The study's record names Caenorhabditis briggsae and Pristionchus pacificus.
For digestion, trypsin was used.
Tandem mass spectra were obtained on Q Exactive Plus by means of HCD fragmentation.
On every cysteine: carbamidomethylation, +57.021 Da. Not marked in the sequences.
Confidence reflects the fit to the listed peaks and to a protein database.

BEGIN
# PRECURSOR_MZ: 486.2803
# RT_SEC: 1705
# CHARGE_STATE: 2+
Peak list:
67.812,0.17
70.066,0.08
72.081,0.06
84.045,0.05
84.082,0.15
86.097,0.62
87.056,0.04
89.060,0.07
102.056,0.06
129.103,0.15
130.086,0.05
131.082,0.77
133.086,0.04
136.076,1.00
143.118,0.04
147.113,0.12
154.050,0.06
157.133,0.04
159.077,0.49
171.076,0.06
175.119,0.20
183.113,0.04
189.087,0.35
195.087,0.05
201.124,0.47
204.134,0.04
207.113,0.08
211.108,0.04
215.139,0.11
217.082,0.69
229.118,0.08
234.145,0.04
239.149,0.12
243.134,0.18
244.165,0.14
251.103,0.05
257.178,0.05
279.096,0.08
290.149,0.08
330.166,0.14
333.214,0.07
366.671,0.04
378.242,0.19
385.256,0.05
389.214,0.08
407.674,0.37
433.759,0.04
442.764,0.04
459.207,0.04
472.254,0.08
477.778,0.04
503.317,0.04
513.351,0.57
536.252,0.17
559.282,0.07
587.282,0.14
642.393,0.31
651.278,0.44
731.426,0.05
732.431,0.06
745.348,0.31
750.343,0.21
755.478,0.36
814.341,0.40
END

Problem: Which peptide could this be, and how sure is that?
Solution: SEIEPLRK
Probability correct: 98%
Competing matches: none

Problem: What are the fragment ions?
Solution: [(70.066, "imm(P)"), (84.045, "imm(E-H2O)"), (84.082, "imm(K-NH3)"), (86.097, "imm(L/I)"), (102.056, "imm(E)"), (129.103, "y1-H2O"), (130.086, "y1-NH3"), (147.113, "y1"), (189.087, "a2"), (217.082, "b2"), (257.178, "y4^2+"), (330.166, "b3"), (378.242, "y6^2+"), (433.759, "y7-H2O^2+"), (442.764, "y7^2+"), (459.207, "b4"), (513.351, "y4"), (642.393, "y5"), (755.478, "y6")]
Probably mixed in: SAYDM[Oxidation]VDR [z=2] - b2 159.077, y1 175.119, y2 290.149, y3 389.214, y4 536.252, y5 651.278, y6 814.341